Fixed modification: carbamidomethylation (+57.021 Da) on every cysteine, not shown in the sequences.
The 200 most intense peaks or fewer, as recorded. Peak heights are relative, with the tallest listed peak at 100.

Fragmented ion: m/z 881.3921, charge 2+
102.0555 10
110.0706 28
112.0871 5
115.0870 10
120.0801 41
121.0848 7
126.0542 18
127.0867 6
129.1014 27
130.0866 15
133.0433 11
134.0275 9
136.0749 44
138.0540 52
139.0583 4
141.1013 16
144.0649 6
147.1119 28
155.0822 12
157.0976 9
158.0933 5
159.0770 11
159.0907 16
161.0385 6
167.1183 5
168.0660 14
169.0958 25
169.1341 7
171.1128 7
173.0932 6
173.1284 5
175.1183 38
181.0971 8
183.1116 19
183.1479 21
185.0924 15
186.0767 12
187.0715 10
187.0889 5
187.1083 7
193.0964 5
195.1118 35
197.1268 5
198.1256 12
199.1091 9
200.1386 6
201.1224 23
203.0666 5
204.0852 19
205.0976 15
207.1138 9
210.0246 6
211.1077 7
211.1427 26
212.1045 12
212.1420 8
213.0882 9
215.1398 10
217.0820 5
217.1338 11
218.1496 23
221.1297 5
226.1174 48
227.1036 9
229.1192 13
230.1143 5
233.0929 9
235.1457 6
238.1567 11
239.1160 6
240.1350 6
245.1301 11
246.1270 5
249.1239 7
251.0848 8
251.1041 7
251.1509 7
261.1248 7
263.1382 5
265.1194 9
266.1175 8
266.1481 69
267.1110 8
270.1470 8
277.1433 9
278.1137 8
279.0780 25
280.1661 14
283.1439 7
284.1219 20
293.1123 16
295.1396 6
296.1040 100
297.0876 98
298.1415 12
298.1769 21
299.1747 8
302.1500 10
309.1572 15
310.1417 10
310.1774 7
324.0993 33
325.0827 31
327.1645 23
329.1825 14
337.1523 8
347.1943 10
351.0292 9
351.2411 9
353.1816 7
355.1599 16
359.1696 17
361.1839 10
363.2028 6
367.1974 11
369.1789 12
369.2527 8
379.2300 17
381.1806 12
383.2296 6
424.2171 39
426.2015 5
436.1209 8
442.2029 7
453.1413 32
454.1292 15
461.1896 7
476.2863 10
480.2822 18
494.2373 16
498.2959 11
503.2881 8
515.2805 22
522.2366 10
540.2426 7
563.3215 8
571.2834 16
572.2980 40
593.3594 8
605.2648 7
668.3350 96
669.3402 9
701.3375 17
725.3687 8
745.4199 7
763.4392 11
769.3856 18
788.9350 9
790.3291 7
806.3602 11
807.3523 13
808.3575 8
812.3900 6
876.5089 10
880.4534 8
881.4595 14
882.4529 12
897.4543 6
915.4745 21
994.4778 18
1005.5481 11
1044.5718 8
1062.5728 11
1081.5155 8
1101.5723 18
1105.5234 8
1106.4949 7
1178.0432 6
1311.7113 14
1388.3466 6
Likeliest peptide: CYEVESPQTPFGGYK - 0.99
Mods: only the fixed ones
Monoisotopic mass: 1760.7716 Da
Share of listed intensity explained: 25%
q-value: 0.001
Cleavage: one end was not made by the enzyme
Fragment assignments:
m/z 296.1040: a2+
m/z 668.3350: y6+
m/z 136.0749: immonium Y
m/z 120.0801: immonium F
m/z 424.2171: y4+
m/z 324.0993: b2+
m/z 453.1413: b3+
m/z 147.1119: y1+
m/z 129.1014: y1-H2O+
m/z 327.1645: int(PQT)
m/z 769.3856: y7+
m/z 359.1696: int(PFGG)
m/z 571.2834: y5+
m/z 130.0866: y1-NH3+
m/z 367.1974: y3+
m/z 133.0433: a1+
m/z 302.1500: int(PFG)
m/z 102.0555: immonium E
m/z 669.3402: y6+ M+1
m/z 1081.5155: y10+
m/z 278.1137: int(GGY)
m/z 310.1774: y2+
m/z 121.0848: immonium F M+1

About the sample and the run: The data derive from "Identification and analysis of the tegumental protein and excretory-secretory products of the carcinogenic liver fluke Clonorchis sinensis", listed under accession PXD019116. Organisms in this study: Rattus norvegicus and Clonorchis sinensis. The sample: time: adult stage. Digested with trypsin. The experiment used LTQ Orbitrap Elite as its mass spectrometer.